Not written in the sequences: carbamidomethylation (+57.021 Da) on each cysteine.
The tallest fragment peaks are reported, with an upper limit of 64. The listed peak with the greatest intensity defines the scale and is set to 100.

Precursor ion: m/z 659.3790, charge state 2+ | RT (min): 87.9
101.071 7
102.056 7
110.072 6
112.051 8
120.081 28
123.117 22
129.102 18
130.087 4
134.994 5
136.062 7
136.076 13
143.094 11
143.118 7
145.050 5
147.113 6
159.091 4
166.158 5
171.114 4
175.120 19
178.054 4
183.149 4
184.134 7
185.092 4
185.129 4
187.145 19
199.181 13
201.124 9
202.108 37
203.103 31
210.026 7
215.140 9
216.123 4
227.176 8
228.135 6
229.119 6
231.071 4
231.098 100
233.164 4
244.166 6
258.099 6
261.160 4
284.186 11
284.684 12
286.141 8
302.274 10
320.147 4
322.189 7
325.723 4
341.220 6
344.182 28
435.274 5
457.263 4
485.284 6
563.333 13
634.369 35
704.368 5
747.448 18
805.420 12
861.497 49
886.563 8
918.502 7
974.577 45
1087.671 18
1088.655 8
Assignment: TEILNLAQIFR (confidence 0.99)
PTMs: none; Molecular formula: C60H100N16O17; Theoretical neutral mass: 1316.7452 Da; Mass error: -1.4 ppm; Explained intensity: 57%; Cleavages seen: 9 of 10; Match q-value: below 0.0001; Residues whose order the peaks leave open: T1-E2
Marked peaks: 101.07 is imm. Q, 102.06 is imm. E, 120.08 is imm. F, 175.12 is y1, 185.13 is internal LA, 199.18 is internal IL-CO, 203.10 is a2, 227.18 is internal IL, 228.14 is internal LN, 231.10 is b2, 233.16 is internal IF-CO, 261.16 is internal IF, 322.19 is y2, 341.22 is internal ILN, 344.18 is b3, 435.27 is y3, 457.26 is b4, 563.33 is y4, 634.37 is y5, 747.45 is y6, 861.50 is y7, 974.58 is y8, 1087.67 is y9

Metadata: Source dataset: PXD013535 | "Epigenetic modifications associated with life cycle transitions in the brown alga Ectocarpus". Organism: Ectocarpus siliculosus. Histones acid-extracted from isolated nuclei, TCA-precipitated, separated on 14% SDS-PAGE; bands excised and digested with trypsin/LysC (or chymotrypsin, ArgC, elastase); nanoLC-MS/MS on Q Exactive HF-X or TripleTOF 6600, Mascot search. Conditions of this sample: strain: Ec32; material: histones from isolated nuclei; extract: acid-extracted histones, SDS-PAGE gel band, protease digest. Enzyme: trypsin. Acquired on Q Exactive HF-X with HCD.